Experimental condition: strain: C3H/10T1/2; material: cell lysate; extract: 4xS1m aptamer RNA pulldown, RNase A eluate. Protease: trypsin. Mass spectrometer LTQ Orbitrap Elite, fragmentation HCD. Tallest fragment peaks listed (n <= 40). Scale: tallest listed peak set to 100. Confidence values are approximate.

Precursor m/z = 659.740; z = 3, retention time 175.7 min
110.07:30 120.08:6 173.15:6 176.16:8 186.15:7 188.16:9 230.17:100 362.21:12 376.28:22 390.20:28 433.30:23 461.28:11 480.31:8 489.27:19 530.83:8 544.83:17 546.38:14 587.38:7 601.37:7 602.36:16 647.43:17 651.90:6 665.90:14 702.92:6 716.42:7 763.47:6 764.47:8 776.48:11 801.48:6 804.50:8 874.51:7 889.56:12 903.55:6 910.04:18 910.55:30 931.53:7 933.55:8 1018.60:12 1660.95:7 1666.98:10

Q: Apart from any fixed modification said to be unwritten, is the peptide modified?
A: Reportable modification: yes; a TMT 6/10/11-plex tag on the N-terminus, carbamidomethylation on C1, a TMT 6/10/11-plex tag on K4 and a TMT 6/10/11-plex tag on K11.

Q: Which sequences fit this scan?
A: (+229.16)-C(+57.02)VLK(+229.16)ELETLGK(+229.16)
Chance of being right: 99%
Could also be: none in contention

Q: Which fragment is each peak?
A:
230.17  intact tag
362.21  a1
376.28  y1
390.20  b1
433.30  y2
461.28  a2
480.31  b4^2
489.27  b2
544.83  b5^2
546.38  y3
601.37  b6^2
602.36  b3
647.43  y4
665.90  b7^2
716.42  b8^2
776.48  y5
889.56  y6
1018.60  y7

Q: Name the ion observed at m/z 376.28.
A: The signal at m/z 376.28 corresponds to y1, namely the last residue (K), charge 1+.

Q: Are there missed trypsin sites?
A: Yes: after K4 (1 in all).

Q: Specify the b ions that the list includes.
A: b1, b2, b3, b4, b5, b6, b7 and b8.

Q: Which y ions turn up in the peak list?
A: y1, y2, y3, y4, y5, y6 and y7.